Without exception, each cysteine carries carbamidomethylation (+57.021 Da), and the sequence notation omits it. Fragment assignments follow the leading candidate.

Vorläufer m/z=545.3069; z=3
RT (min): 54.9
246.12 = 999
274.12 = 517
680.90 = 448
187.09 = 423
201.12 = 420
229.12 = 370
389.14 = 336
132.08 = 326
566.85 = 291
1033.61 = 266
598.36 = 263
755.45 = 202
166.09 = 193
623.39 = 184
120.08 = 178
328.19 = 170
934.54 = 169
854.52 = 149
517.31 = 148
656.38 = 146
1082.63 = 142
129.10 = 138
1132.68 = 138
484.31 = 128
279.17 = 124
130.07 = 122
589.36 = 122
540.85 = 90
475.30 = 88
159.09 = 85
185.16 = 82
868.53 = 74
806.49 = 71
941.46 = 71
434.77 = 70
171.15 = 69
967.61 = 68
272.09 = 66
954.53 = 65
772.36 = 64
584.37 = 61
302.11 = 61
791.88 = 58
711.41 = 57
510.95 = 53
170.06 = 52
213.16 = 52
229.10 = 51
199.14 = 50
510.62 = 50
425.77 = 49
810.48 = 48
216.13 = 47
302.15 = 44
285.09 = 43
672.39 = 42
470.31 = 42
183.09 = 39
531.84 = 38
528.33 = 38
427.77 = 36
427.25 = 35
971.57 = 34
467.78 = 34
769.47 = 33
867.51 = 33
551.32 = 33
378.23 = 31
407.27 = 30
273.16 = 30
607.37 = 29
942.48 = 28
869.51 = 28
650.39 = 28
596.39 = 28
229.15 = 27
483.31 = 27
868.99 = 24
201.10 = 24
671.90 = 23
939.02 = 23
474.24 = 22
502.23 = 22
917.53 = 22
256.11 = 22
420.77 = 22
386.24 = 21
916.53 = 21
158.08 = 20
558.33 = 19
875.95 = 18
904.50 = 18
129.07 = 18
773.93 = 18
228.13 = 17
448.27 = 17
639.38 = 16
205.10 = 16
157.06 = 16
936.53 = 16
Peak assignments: immonium F (120.08) | immonium W (159.09) | y1 (166.09) | internal VV-CO (171.15) | internal IV-CO (185.16) | internal VV (199.14) | internal DI-CO (201.12) | internal IV (213.16) | internal SK (216.13) | internal VQ (228.13) | internal DI (229.12) | a2 (246.12) | b2-H2O (256.11) | internal GSK (273.16) | b2 (274.12) | y2 (279.17) | internal WD (302.11) | internal DIV (328.19) | internal GSKL (386.24) | b3 (389.14) | y3 (407.27) | internal DIVV (427.25) | y8++ (467.78) | a4 (474.24) | internal VVQR (483.31) | b4 (502.23) | y9++ (517.31) | y5 (551.32) | y10-NH3++ (558.33) | y10++ (566.85) | y11++ (623.39) | y6 (650.39) | y12-H2O++ (671.90) | y12-NH3++ (672.39) | y12++ (680.90) | y13++ (773.93) | y7 (806.49) | y8-H2O (916.53) | y8-NH3 (917.53) | y8 (934.54) | y9 (1033.61) | y10 (1132.68)
Interpretation: SWDIVVQRVGSKLF (99%)
Chemical formula: C76H120N20O20 | Calculated mass: 1632.8988 Da | Bond coverage: 12 of 13 | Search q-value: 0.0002 | Protein match: Eukaryotic translation initiation factor 3 subunit D (EIF3D, O15371) | Organism: Homo sapiens | Precursor neutral mass: 1632.899 Da | Order not shown by the fragments: G10-S11

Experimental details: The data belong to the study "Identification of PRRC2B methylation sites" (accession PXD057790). Organism of origin: Homo sapiens. Proteolysis was carried out with chymotrypsin. Setup: Q Exactive, HCD.